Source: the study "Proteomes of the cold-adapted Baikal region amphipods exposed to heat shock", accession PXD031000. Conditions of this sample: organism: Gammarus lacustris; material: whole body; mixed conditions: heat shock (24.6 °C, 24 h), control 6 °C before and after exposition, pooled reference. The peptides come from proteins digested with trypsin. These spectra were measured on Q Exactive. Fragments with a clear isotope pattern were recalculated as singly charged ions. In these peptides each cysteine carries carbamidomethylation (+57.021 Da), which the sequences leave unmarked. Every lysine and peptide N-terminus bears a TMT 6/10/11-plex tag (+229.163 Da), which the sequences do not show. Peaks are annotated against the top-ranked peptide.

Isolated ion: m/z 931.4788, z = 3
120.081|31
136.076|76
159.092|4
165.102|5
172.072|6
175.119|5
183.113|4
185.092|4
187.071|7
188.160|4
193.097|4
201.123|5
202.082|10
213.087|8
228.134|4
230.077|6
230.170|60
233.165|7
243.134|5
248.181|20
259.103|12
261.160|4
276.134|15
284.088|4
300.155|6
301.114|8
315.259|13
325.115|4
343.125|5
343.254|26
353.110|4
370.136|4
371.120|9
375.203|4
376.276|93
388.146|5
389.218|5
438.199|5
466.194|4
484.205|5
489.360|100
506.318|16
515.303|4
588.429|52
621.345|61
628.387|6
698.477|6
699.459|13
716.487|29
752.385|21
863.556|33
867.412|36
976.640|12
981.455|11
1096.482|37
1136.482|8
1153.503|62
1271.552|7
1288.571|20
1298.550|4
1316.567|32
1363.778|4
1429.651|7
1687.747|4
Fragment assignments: [(376.28, "y1 +K"), (489.36, "y2 +L"), (588.43, "y3 +V"), (716.49, "y4 +Q"), (863.56, "y5 +F"), (976.64, "y6 +L"), (1363.78, "y10"), (343.25, "b1 +I"), (506.32, "b2 +Y"), (621.35, "b3 +D"), (1316.57, "b9"), (1429.65, "b10 +I"), (1687.75, "b13 +SNG"), (698.48, "y4-H2O"), (699.46, "y4-NH3"), (1298.55, "b9-H2O"), (315.26, "a1"), (1288.57, "a9"), (172.07, "internal NG"), (183.11, "internal IS-H2O"), (187.07, "internal GE"), (201.12, "internal IS"), (202.08, "internal SN"), (228.13, "internal QV"), (230.08, "internal DN"), (233.17, "internal FI-CO"), (243.13, "internal EL"), (259.10, "internal SNG"), (261.16, "internal FI"), (276.13, "internal FQ"), (300.16, "internal GEL"), (301.11, "internal NGE"), (375.20, "internal FQV"), (388.15, "internal SNGE"), (389.22, "internal LFQ"), (120.08, "imm F"), (136.08, "imm Y"), (230.17, "tag ion")]
Likeliest peptide: IYDM(ox)DNDGFISNGELFQVLK
Probability: 0.99
Other possibilities: none close
Modified residues: oxidation on M4
Mass error: +0.1 ppm
Matched intensity: 73%
Backbone bonds with an ion: 12 of 19
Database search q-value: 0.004
Measured neutral mass: 2791.415 Da
Order taken from the database: M4-F9, S11-G13